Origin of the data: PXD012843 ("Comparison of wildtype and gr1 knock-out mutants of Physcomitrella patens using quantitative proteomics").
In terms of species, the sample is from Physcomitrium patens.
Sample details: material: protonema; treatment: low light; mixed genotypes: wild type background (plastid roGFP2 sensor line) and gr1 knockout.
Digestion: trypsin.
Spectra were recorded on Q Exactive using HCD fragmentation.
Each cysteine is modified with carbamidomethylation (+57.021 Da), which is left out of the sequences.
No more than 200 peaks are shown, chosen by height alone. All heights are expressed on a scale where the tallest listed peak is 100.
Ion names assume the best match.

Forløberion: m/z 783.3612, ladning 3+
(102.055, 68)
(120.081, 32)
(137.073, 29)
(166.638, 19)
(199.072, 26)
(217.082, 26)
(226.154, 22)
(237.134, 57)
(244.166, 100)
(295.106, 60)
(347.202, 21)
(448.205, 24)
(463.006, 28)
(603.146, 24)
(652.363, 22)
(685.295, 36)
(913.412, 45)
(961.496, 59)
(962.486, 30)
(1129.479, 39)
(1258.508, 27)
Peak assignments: [(244.166, "y(2)"), (961.496, "y(9)"), (237.134, "b(2)"), (685.295, "b(6)"), (913.412, "b(8)"), (1129.479, "b(10)"), (1258.508, "b(11)"), (226.154, "y(2)-H2O"), (448.205, "b(8)-H2O 2+"), (199.072, "internal DT-H2O"), (217.082, "internal DT"), (102.055, "E immonium"), (120.081, "F immonium")]
Ranked matches: {"VHFGDELDTDEEGGDLDFLPK": "very likely"}
Mods: none | Molecular formula: C103H150N24O39 | Calculated monoisotopic mass: 2347.0492 Da | Share of listed intensity explained: 71% | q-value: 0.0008 | From protein: Uncharacterized protein (LOC112278401, A9RAW3) | Location: 44-64 | Precursor neutral mass: 2347.062 Da | Order not fixed by the main ion series: V1-H2, F3-E6, L7-D8, T9-D10, G13-L19, P20-K21